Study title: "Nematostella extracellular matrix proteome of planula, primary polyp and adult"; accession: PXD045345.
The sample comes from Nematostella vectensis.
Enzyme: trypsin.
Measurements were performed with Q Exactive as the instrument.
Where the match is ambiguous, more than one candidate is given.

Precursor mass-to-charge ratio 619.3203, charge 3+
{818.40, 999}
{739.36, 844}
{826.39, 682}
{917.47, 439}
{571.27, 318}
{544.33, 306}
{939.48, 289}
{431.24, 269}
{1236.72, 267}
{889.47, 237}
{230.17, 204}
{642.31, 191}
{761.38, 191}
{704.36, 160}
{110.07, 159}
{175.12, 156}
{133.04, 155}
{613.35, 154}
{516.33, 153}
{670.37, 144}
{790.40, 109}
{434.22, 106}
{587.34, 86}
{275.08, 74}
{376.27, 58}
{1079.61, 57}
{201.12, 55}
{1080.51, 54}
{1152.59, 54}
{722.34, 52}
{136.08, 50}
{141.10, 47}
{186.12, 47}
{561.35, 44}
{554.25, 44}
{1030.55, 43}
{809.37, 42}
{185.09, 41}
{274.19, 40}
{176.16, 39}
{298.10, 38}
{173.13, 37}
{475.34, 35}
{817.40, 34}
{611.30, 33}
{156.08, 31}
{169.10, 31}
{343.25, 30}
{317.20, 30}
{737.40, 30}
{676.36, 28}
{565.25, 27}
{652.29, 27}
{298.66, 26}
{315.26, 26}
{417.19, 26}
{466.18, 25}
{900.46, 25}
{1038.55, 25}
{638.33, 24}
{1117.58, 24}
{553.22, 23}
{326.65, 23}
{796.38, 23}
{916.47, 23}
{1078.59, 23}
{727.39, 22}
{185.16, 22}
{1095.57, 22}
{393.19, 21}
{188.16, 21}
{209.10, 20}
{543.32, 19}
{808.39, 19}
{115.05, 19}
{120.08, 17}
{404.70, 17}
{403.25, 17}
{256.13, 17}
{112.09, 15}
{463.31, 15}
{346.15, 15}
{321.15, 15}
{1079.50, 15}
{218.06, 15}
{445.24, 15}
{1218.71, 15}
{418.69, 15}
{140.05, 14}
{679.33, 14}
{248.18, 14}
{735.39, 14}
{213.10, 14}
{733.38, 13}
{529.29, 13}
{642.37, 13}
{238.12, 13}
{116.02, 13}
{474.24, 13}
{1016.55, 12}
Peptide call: [TMT6plex]-SNIC[Carbamidomethyl]GGVISPAHC[Carbamidomethyl]VR, probability 0.99
PTMs: a TMT 6/10/11-plex tag on the N-terminus, carbamidomethylation on C4 and carbamidomethylation on C13
Theoretical neutral mass: 1854.9396 Da
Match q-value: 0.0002
Protein: Protein Class8-like (P0DQR8)
Location: 44-58
Taxon: Nematostella vectensis
Annotated peaks: {"imm(H)": 110.07, "imm(R-NH3)": 112.09, "GG internal": 115.05, "imm(C(cam))": 133.04, "PA-CO internal": 141.10, "PA internal": 169.10, "IS-CO internal": 173.13, "y1": 175.12, "SP internal": 185.09, "IS internal": 201.12, "AH internal": 209.10, "C[Carbamidomethyl]G internal": 218.06, "whole tag": 230.17, "SPA-H2O internal": 238.12, "SPA internal": 256.13, "y2": 274.19, "C[Carbamidomethyl]GG internal": 275.08, "HC[Carbamidomethyl] internal": 298.10, "b1": 317.20, "SPAH internal": 393.19, "a2": 403.25, "y7-H2O^2": 404.70, "y3-NH3": 417.19, "b2": 431.24, "y3": 434.22, "PAHC[Carbamidomethyl] internal": 466.18, "a3": 516.33, "b3": 544.33, "y4-NH3": 554.25, "PAHC[Carbamidomethyl]V internal": 565.25, "y4": 571.27, "y5": 642.31, "a4": 676.36, "b4": 704.36, "y6-NH3": 722.34, "a5": 733.38, "y6": 739.36, "b5": 761.38, "a6": 790.40, "y7-H2O": 808.39, "y7-NH3": 809.37, "b6": 818.40, "y7": 826.39, "a7": 889.47, "b7": 917.47, "y8": 939.48, "b8": 1030.55, "y9": 1038.55, "y10": 1095.57, "b9": 1117.58, "y11": 1152.59}